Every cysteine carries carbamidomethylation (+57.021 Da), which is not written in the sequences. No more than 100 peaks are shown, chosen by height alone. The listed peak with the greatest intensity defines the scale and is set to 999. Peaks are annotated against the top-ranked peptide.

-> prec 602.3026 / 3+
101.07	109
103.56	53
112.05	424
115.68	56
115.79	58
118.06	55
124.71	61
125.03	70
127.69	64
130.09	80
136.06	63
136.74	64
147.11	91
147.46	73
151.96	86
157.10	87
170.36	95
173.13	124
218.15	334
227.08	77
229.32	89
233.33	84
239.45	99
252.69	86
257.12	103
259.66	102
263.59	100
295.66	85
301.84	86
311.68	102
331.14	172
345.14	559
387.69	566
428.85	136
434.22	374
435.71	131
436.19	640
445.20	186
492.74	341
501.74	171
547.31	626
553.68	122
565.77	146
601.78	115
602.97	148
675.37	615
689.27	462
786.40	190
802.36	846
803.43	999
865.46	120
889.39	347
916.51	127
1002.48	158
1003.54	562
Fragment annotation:
y1	147.11
y2	218.15
y4	434.22
y5	547.31
y6	675.37
y7	803.43
y8	916.51
y9	1003.54
b8	689.27
b8++	345.14
b9	802.36
b10	889.39
b10++	445.20
b11	1002.48
b11++	501.74
b12++	565.77
y1-NH3	130.09
y7-NH3	786.40
b10-H2O++	436.19
b11-H2O++	492.74
internal QQ	257.12
immonium Q	101.07
Proposed peptide: GGGHGHGEISLQQISEAK (secure)
Bond coverage: 9 of 17 | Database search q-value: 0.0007 | Protein match: Uncharacterized protein (A0A913WWE5) | Protein positions: 40-57 | Species: Exaiptasia diaphana | Residues whose order the peaks leave open: G1-E8, S15-E16

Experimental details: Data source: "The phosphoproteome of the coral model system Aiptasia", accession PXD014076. The sample under study is from Exaiptasia diaphana. Recorded for this sample: material: whole anemones; extract: TiO2 phosphopeptide enrichment after high pH fractionation. Enzyme: trypsin. Processing: isotope clusters collapsed and converted to charge 1; other peaks left as measured.